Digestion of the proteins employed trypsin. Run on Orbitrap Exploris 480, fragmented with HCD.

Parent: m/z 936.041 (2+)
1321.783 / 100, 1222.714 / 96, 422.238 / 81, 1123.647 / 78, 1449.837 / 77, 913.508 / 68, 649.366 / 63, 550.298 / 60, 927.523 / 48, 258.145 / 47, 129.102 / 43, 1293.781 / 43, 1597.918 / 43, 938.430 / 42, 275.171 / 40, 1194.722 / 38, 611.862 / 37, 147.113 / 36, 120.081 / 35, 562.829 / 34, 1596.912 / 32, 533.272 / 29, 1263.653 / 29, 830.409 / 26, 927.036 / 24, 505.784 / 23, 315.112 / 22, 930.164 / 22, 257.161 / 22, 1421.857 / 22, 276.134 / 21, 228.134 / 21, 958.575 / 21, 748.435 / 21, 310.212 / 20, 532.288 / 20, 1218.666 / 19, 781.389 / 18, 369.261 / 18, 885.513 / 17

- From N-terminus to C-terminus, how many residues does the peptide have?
  Number of residues: 16.

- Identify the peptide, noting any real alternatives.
  - RLVLSENTPLVVQFQK | confident

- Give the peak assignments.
  b12 = 1321.783 | b11 = 1222.714 | y3 = 422.238 | b10 = 1123.647 | b13 = 1449.837 | b8 = 913.508 | y5 = 649.366 | y4 = 550.298 | precursor-NH3 2+ = 927.523 | y2-NH3 = 258.145 | y1-H2O = 129.102 | a12 = 1293.781 | b14 iso1 = 1597.918 | y2 = 275.171 | a11 = 1194.722 | b11 2+ = 611.862 | y1 = 147.113 | immonium F = 120.081 | b14 = 1596.912 | y4-NH3 = 533.272 | precursor-H2O 2+ = 927.036 | b9 2+ = 505.784 | y2-H2O = 257.161 | int QF = 276.134 | int VQ = 228.134 | y8 = 958.575 | y6 = 748.435 | int PLV = 310.212 | y4-H2O = 532.288 | b3 = 369.261 | a8 = 885.513